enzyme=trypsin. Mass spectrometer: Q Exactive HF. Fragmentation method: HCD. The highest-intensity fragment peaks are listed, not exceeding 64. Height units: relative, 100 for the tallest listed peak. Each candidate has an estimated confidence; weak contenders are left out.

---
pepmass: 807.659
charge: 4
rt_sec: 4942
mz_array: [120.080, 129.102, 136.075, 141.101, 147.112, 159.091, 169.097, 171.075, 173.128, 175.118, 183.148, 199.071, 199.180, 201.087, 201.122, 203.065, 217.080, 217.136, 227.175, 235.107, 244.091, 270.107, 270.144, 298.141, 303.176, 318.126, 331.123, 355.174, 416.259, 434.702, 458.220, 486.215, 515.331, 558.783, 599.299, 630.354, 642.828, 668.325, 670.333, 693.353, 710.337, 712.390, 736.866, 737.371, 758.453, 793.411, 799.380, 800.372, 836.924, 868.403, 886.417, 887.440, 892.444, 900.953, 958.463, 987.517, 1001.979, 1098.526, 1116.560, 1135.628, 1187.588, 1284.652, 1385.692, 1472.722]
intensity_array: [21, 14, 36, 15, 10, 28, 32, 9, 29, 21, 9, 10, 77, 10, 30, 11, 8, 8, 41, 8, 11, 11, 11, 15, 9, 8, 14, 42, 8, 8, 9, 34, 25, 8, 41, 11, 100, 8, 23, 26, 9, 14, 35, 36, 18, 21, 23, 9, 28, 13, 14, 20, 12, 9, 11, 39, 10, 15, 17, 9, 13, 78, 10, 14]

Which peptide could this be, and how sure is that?
ILPAWMLAESLSDQSLSTPAEGGDKDVIQR (99%)

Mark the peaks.
mz,ion
141.101,int(PA-28)
159.091,W immonium
169.097,int(PA)
173.128,int(SL-28)
175.118,y1
199.071,int(ES-18)
199.180,a2
201.087,int(AE)
201.122,int(SL)
203.065,int(SD)
217.080,int(ES)
227.175,b2
244.091,int(DQ)
270.144,int(TPA)
298.141,int(PAE)
303.176,y2
318.126,int(WM)
331.123,int(SDQ)
355.174,int(PAW)
416.259,y3
458.220,int(DKDV)
486.215,int(PAWM)
515.331,y4
558.783,y10^2
599.299,int(PAWML)
630.354,y5
642.828,y12^2
668.325,y19^3
670.333,int(PAWMLA)
693.353,y13^2
712.390,b6
736.866,y14^2
737.371,y14^2+i
758.453,y6
793.411,y15^2
836.924,y16^2
892.444,y17-17^2
900.953,y17^2
958.463,y18^2
987.517,y9
1001.979,y19^2
1116.560,y10
1187.588,y11
1284.652,y12
1385.692,y13
1472.722,y14

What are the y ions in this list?
y1, y2, y3, y4, y5, y6, y9, y10, y11, y12, y13, y14, y15, y16, y17, y18 and y19.

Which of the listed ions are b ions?
b2 and b6.

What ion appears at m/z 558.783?
The signal at m/z 558.783 corresponds to y10^2, namely the last 10 residues (EGGDKDVIQR), charge 2+.